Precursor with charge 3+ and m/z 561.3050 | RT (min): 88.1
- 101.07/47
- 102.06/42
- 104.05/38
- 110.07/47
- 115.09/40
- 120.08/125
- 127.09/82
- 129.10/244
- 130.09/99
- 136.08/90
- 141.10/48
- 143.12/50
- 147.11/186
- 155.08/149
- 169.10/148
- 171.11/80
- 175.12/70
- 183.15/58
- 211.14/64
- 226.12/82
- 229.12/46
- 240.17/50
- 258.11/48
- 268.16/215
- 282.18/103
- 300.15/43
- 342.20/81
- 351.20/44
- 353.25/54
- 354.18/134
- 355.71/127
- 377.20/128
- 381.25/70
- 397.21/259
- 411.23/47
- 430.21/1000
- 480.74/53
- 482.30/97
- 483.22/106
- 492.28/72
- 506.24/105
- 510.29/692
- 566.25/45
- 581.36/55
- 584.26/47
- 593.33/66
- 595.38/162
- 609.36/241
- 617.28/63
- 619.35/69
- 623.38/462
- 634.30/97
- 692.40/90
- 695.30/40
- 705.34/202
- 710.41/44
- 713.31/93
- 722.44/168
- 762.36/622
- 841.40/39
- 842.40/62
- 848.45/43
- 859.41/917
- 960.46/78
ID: IPAVELVTPGAQETEK - almost certain, 99%
Elemental formula: C74H124N18O26 | Precursor error: -0.1 ppm | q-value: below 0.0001 | Protein: Periaxin (Prx, O55103) | Residues: 1042-1057 | Precursor neutral mass: 1680.893 Da | Order not fixed by the main ion series: I1-P2, T14-E15
Interpreted peaks: [(430.21, "y8^2+"), (859.41, "y8"), (510.29, "b5"), (762.36, "y7"), (623.38, "b6"), (397.21, "PAVE internal"), (129.10, "y1-H2O"), (609.36, "PAVELV internal"), (268.16, "PAV internal"), (705.34, "y6"), (147.11, "y1"), (722.44, "b7"), (595.38, "a6"), (155.08, "PG internal"), (169.10, "PA internal"), (354.18, "PGAQ internal"), (377.20, "y3"), (483.22, "PGAQE internal"), (506.24, "y4"), (282.18, "b3"), (130.09, "y1-NH3"), (634.30, "y5"), (482.30, "a5"), (226.12, "PGA internal"), (127.09, "PG-CO internal"), (342.20, "VEL internal"), (171.11, "AV internal"), (960.46, "y9"), (492.28, "b5-H2O"), (381.25, "b4"), (211.14, "b2"), (617.28, "y5-NH3"), (183.15, "a2"), (353.25, "a4"), (480.74, "y9^2+"), (143.12, "AV-CO internal"), (258.11, "QE internal"), (141.10, "PA-CO internal"), (101.07, "Imm-Q"), (584.26, "PGAQET internal"), (229.12, "VE internal"), (300.15, "AVE internal"), (102.06, "Imm-E"), (841.40, "y8-H2O")]

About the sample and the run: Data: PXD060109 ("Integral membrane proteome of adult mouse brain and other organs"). organism=Mus musculus. Conditions of this sample: genotype: wild type; material: skeletal muscle; extract: integral membrane fraction (carbonate-extracted); time: adult. Proteins were subjected to digestion with trypsin.